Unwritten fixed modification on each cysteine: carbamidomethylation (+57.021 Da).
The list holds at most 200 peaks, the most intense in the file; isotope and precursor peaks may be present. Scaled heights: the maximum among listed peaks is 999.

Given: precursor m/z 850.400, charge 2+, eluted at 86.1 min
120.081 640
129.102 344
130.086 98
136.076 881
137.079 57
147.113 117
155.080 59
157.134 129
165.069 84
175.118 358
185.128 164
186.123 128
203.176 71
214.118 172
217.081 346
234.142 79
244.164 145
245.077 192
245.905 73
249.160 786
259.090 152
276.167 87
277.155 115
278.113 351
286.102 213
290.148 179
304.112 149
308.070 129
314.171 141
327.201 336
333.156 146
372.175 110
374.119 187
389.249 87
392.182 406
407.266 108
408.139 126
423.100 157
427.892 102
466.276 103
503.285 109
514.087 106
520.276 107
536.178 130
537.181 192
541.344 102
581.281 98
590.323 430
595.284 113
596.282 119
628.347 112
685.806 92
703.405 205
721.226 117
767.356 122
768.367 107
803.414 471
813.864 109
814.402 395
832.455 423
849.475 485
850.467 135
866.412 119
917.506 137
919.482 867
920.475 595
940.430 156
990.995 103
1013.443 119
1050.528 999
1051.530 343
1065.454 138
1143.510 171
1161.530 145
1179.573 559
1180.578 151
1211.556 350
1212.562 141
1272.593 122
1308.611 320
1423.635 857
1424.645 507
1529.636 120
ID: IYDEEMSELSNLTR
P(correct): 0.99
Lower-ranked matches: none
Modifications: none
Molecular formula: C71H114N18O28S
Intensity explained: 50%
Bond coverage: 12 of 13
Observed mass: 1698.785 Da
Residues the ladder does not order: I1-Y2
Labelled peaks: 175.118 (y1), 276.167 (y2), 389.249 (y3), 503.285 (y4), 590.323 (y5), 703.405 (y6), 832.455 (y7), 919.482 (y8), 1050.528 (y9), 1179.573 (y10), 1308.611 (y11), 1423.635 (y12), 277.155 (b2), 392.182 (b3), 581.281 (y10-H2O++), 249.160 (a2), 217.081 (int SE), 245.077 (int DE), 259.090 (int EE), 374.119 (int DEE), 408.139 (int YDE), 537.181 (int YDEE), 136.076 (immonium Y), 137.079 (immonium Y isotope), 1051.530 (y9 isotope), 1180.578 (y10 isotope), 1424.645 (y12 isotope)

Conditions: Sample: Homo sapiens. Sample conditions: material: cultured cells; fraction: HILIC fraction 10. Digestion of the proteins employed trypsin. Fragmented using HCD.